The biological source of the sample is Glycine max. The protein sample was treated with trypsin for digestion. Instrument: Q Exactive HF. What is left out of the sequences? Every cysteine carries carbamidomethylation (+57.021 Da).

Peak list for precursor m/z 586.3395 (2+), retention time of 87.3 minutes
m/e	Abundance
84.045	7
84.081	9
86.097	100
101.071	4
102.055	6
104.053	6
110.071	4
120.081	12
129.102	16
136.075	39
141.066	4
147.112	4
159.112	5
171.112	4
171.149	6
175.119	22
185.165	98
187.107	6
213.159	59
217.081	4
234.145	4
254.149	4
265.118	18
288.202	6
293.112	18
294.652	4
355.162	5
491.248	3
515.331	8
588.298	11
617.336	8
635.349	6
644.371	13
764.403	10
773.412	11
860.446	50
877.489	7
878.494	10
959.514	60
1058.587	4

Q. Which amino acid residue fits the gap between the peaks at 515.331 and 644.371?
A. The match is glutamate (E): gap 129.040, residue mass 129.043.

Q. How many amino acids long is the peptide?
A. It contains 10 residues.

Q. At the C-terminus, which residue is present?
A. Arginine, i.e. R.

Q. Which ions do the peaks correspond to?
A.
- 175.119: y1
- 288.202: y2
- 515.331: y4
- 644.371: y5
- 773.412: y6
- 860.446: y7
- 959.514: y8
- 1058.587: y9
- 213.159: b2
- 185.165: a2
- 159.112: int VS-CO
- 187.107: int VS
- 217.081: int SE
- 84.045: immonium E-H2O
- 86.097: immonium L/I
- 102.055: immonium E

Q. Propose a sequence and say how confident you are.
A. LVVSEENILR 99%

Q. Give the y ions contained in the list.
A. y1, y2, y4, y5, y6, y7, y8 and y9.

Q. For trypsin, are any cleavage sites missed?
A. It has none.